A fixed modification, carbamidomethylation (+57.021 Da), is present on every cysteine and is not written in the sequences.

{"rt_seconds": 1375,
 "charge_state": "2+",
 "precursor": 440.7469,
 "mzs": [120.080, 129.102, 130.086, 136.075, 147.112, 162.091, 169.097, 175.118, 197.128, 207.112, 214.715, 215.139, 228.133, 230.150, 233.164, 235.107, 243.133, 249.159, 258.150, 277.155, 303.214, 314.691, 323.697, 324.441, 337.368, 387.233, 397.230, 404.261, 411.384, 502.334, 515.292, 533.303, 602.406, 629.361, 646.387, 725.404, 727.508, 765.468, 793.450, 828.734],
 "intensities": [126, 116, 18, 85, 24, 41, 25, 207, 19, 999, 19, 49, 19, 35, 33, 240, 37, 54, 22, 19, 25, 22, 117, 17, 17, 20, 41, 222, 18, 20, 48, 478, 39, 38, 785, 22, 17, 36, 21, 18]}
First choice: SFLETKR 99%
Mods: none
Chemical formula: C39H65N11O12
Precursor mass error: -2.5 ppm
Matched intensity: 84%
Bond coverage: 6 of 6
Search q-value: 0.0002
Protein's organism: Flavobacterium johnsoniae
Observed mass: 879.479 Da
Order not fixed by the main ion series: none
Fragment matches: 175.118 -> y1 | 303.214 -> y2 | 404.261 -> y3 | 533.303 -> y4 | 646.387 -> y5 | 323.697 -> y5++ | 793.450 -> y6 | 397.230 -> y6++ | 235.107 -> b2 | 387.233 -> y3-NH3 | 515.292 -> y4-H2O | 258.150 -> y4-H2O++ | 629.361 -> y5-NH3 | 314.691 -> y5-H2O++ | 207.112 -> a2 | 215.139 -> LE-CO internal | 230.150 -> TK internal | 243.133 -> LE internal | 120.080 -> F immonium

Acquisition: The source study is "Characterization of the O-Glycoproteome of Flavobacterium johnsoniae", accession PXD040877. Sample species: Flavobacterium johnsoniae UW101. The sample: strain: UW101; extract: SDS-PAGE gel bands, trypsin digest. Protease used: trypsin. These spectra were measured on Orbitrap Fusion Lumos.